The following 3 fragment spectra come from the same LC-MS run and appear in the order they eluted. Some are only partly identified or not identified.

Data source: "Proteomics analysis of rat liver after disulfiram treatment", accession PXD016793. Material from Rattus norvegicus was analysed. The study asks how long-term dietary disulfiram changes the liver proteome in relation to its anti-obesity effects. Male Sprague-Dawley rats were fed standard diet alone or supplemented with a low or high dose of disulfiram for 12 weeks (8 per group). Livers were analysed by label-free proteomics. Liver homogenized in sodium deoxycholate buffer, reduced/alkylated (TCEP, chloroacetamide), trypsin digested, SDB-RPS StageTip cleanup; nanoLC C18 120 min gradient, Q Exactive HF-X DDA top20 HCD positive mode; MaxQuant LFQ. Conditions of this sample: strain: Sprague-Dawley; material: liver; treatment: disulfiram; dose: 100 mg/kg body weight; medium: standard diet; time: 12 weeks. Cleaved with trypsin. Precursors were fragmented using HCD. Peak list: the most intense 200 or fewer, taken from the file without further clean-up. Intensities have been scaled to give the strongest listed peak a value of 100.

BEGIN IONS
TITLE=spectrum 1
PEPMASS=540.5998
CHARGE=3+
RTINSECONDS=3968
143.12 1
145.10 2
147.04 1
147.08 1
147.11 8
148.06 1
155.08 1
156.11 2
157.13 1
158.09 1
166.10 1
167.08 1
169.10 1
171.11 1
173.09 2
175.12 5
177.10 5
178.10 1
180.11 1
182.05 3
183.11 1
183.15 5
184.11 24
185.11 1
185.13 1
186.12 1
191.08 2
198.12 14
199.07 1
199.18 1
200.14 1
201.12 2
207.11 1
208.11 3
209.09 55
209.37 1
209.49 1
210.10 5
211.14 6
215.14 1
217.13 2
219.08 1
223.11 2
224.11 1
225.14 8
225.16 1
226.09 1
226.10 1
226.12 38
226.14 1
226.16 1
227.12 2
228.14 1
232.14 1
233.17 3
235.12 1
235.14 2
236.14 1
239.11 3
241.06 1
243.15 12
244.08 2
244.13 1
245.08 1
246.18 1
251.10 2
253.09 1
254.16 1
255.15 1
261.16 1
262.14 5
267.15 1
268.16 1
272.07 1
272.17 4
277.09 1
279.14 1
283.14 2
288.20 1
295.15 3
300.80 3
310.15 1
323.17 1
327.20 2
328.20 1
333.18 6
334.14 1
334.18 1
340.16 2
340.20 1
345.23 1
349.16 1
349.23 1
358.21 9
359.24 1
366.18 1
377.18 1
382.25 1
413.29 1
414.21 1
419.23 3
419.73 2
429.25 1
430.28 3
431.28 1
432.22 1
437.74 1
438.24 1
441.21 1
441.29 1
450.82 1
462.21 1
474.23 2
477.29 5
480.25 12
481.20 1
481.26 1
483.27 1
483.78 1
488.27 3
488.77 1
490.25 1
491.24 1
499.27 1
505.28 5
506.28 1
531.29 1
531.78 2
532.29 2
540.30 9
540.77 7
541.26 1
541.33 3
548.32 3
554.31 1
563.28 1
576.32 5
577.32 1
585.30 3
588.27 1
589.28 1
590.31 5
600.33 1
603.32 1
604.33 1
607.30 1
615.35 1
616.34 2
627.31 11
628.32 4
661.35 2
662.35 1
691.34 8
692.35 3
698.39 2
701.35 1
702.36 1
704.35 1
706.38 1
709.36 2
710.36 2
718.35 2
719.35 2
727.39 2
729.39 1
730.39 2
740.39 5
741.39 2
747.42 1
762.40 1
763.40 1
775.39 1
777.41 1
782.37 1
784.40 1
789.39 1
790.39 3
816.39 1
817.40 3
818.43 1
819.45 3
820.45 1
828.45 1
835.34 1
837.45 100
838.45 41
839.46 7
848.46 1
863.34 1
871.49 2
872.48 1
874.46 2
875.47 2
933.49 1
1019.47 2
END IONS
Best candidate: FITHTPC[Carbamidomethyl]TAC[Carbamidomethyl]AAIR at M+1
Reliability: 0.60
Other possibilities: -
Labelled peaks:
y1	175.12
y2	288.20
y3	359.24
y4	430.28
y5	590.31
y6	661.35
y7	762.40
y9	1019.47
b2	261.16
b4	499.27
b5	600.33
y1-NH3	158.09
b4-H2O	481.26
a2	233.17
y6 iso1	662.35
y7 iso1	763.40

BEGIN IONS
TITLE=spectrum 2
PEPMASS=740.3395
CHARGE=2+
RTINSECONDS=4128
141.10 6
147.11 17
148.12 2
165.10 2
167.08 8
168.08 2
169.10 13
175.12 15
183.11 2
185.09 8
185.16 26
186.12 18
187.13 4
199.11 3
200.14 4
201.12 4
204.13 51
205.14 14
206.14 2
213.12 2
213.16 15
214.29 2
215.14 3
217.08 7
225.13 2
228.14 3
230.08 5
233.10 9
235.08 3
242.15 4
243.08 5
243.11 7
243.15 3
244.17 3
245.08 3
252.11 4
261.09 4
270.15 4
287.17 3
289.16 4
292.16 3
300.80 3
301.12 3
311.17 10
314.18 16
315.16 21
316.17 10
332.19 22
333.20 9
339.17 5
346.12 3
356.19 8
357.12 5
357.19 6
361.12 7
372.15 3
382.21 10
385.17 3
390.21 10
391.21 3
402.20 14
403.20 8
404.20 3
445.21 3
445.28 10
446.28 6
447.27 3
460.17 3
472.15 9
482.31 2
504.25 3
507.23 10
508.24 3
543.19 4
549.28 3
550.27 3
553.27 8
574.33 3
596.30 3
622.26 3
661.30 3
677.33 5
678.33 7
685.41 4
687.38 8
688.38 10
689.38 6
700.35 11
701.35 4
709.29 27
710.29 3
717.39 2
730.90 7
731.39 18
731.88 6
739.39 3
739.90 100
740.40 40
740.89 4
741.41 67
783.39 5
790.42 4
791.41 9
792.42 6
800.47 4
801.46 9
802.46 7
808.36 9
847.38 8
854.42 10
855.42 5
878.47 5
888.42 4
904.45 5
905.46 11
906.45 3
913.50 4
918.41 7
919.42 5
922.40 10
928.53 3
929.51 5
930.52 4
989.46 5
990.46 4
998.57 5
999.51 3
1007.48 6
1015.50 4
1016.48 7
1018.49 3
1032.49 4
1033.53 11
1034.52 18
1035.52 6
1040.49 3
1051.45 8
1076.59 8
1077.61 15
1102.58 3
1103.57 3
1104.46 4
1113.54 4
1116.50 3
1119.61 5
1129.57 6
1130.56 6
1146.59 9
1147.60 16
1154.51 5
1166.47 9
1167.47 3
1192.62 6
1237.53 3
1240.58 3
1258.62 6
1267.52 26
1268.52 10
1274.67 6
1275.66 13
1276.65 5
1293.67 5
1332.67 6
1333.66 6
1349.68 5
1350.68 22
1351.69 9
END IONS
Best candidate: LVTDENVSDNW[Dioxidation]R
Reliability: 0.85
Other possibilities: -
Order taken from the database: L1-V2, N10-W11
Labelled peaks:
y1	175.12
y3	507.23
y4	622.26
y5	709.29
y6	808.36
y7	922.40
y8	1051.45
y9	1166.47
y10	1267.52
b2	213.16
a2	185.16
y3 iso1	508.24
y5 iso1	710.29
y9 iso1	1167.47
y10 iso1	1268.52

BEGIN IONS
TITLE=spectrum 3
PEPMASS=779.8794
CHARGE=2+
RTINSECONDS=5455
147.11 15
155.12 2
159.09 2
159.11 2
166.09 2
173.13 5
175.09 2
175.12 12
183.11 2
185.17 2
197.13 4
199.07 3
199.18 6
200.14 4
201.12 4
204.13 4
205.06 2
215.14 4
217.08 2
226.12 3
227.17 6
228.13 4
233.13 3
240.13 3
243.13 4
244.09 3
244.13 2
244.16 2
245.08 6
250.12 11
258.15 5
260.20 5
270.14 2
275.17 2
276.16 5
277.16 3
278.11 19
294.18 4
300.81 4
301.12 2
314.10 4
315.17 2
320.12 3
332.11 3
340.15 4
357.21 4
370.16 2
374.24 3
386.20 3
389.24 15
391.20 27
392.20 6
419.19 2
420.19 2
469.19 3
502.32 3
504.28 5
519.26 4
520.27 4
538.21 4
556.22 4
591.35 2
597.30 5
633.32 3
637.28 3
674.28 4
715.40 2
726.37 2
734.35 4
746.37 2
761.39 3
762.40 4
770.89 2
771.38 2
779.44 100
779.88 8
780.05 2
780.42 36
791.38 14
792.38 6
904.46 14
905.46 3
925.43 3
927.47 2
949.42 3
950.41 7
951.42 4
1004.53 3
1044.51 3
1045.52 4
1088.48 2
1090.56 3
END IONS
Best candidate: EID[Dehydrated]ESVLGHTGTYR
Reliability: 0.70
Other possibilities: EIDE[Dehydrated]SVLGHTGTYR (0.15)
Too few site-determining ions to place the modification firmly.
Labelled peaks (top candidate):
y1	175.12
y5	597.30
y6	734.35
y7	791.38
y8	904.46
y10	1090.56
b2	243.13
b3	340.15
b4	469.19
b5	556.22
b5-H2O	538.21
b6-H2O	637.28
a2	215.14
p-NH3++	771.38
p++	779.88
internal D[Dehydrated]ES	314.10
internal SVLG	357.21
y7 iso1	792.38
y8 iso1	905.46